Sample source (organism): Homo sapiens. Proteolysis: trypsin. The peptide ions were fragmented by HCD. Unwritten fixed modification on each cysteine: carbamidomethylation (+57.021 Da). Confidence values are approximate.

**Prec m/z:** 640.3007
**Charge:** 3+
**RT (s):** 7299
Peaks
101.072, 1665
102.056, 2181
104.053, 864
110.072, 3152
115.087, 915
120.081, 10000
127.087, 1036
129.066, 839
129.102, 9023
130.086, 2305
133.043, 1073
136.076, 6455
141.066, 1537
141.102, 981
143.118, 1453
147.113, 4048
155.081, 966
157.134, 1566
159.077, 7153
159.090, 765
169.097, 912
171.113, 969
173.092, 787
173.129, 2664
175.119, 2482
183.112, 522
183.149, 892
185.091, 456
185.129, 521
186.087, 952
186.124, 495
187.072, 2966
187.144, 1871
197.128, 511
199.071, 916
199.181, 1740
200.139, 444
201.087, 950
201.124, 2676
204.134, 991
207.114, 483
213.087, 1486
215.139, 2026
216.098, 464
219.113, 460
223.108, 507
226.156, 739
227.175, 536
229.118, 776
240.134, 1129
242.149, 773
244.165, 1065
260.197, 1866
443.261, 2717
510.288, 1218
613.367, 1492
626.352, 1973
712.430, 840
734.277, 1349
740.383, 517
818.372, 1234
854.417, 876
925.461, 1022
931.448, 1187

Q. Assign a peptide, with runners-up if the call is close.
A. DAEM[Oxidation]DRIFANTESYLK (confidence 99%)

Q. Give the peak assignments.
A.
120.081  F immonium
129.102  y1-18
159.077  a2
136.076  Y immonium
147.113  y1
187.072  b2
130.086  y1-17
102.056  E immonium
260.197  y2
734.277  b6
510.288  y4
925.461  y8
104.053  M immonium
740.383  y6